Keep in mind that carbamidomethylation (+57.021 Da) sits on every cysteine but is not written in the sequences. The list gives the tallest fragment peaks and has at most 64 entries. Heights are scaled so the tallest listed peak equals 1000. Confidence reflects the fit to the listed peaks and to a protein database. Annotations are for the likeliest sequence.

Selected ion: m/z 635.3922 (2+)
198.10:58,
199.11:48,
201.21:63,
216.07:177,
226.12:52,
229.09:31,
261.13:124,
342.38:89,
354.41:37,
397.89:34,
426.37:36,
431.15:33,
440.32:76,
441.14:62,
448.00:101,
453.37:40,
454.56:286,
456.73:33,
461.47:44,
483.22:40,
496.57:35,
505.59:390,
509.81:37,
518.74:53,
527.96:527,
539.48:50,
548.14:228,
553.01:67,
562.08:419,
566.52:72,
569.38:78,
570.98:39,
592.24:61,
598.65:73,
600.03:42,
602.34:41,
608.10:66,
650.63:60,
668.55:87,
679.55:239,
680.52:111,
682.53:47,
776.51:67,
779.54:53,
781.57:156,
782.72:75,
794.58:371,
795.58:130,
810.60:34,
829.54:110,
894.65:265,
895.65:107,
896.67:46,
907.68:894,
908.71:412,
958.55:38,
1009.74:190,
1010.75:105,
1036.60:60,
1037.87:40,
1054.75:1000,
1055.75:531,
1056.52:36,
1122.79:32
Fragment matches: 198.10: b2-H2O+; 216.07: b2+; 261.13: y2+; 448.00: b8++; 505.59: b9++; 527.96: y9++; 562.08: b10++; 569.38: b5+; 602.34: y5+; 668.55: b6+; 781.57: b7+; 782.72: b7+ 13C; 829.54: y7+; 894.65: b8+; 895.65: b8+ 13C; 1009.74: b9+; 1010.75: b9+ 13C; 1036.60: y9-H2O+; 1054.75: y9+; 1055.75: y9+ 13C; 1122.79: b10+
Candidate sequences: {"SKPKKVLLDIE": "99%"}
Molecular formula: C58H104N14O17; Precursor mass error: -0.4 ppm; Share of listed intensity explained: 51%; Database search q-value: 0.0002; Species: Schizosaccharomyces pombe; Precursor neutral mass: 1268.770 Da; Order not shown by the fragments: S1-K2, P3-K4

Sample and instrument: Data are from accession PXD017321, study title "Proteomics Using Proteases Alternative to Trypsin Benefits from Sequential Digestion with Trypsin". The sample derives from Schizosaccharomyces pombe OY26. Instrument and fragmentation method: LTQ Orbitrap Elite, CID. Fragment tolerance: 0.5 m/z.